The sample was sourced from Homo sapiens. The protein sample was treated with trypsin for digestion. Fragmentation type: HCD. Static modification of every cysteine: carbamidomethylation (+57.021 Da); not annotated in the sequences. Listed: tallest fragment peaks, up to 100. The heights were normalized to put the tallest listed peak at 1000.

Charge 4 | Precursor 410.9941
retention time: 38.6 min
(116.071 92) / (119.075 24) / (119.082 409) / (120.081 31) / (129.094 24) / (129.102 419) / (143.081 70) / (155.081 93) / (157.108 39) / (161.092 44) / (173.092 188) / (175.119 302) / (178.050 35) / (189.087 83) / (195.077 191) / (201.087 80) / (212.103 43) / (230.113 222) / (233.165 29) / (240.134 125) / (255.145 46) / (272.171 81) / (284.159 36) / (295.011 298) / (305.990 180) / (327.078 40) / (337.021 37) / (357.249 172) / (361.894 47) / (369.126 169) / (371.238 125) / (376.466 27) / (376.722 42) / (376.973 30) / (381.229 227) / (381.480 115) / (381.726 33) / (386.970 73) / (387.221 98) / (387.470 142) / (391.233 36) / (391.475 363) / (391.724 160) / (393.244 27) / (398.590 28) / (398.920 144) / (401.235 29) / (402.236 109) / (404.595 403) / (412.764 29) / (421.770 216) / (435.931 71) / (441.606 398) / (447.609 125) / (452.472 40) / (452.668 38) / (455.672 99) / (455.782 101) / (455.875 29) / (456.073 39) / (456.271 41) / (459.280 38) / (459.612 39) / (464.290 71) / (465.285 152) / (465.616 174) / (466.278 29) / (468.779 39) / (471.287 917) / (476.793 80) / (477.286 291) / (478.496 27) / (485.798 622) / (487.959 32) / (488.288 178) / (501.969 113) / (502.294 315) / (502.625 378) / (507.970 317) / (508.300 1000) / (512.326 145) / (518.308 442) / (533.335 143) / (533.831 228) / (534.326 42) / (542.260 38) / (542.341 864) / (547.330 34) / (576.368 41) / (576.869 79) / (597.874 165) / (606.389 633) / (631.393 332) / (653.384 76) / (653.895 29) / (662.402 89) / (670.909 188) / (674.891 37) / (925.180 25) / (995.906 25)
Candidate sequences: {"TQAEKLQELLRRR": "99%"}
Modifications: none
Monoisotopic mass: 1639.9482 Da
Precursor error: -0.5 ppm
Matched intensity: 37%
Bond coverage: 8 of 12
Protein match: Vacuolar protein sorting-associated protein 37D (VPS37D, Q86XT2)
Species: Homo sapiens
Residues the ladder does not order: T1-Q2, L9-R12
Explained peaks: 157.108 is y1-H2O, 175.119 is y1, 212.103 is b2-H2O, 230.113 is b2, 357.249 is y5++, 361.894 is y8+++, 404.595 is y9+++, 412.764 is y6-H2O++, 421.770 is y6++, 447.609 is y10+++, 471.287 is y11+++, 476.793 is y7-H2O++, 477.286 is y7-NH3++, 485.798 is y7++, 533.335 is y8-H2O++, 533.831 is y8-NH3++, 542.341 is y8++, 597.874 is y9-NH3++, 606.389 is y9++, 662.402 is y10-NH3++, 670.909 is y10++